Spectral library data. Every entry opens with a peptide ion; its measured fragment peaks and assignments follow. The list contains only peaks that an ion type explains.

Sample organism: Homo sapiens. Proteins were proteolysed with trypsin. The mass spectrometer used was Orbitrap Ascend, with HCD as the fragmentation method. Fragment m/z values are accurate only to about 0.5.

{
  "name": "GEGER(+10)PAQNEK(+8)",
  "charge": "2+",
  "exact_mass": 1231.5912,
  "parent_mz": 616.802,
  "mz": [137.2, 155.1, 187.2, 284.0, 398.4, 521.2, 526.4, 539.4, 608.0, 694.5, 707.3, 835.5, 860.5, 949.5, 1046.7, 1061.5, 1078.5],
  "y": [8419, 3168, 3244, 822, 3195, 913, 3390, 5814, 9999, 2500, 865, 9160, 920, 7470, 3412, 1436, 8233],
  "ion": ["y1-H2O", "y1", "b2", "y2", "y3", "b5-H2O", "y4", "b5", "p-H2O 2+", "y6", "b7", "b8", "y7", "b9", "y9", "b10-NH3", "b10"]
}
Confidence in the match: 99%

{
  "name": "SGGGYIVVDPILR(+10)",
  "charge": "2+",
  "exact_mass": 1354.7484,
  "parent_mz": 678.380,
  "mz": [136.1, 185.1, 259.1, 298.2, 394.1, 404.2, 422.2, 508.4, 509.4, 517.2, 535.3, 623.4, 722.5, 820.5, 821.5, 934.6],
  "y": [2258, 1885, 1036, 656, 3946, 1300, 1915, 9999, 587, 815, 1299, 1440, 3333, 733, 7808, 4838],
  "ion": ["imm. Y", "y1", "b4", "y2", "a5", "b5-H2O", "b5", "y4", "y4 isotope", "b6-H2O", "b6", "y5", "y6", "a9", "y7", "y8"]
}
Confidence in the match: 99%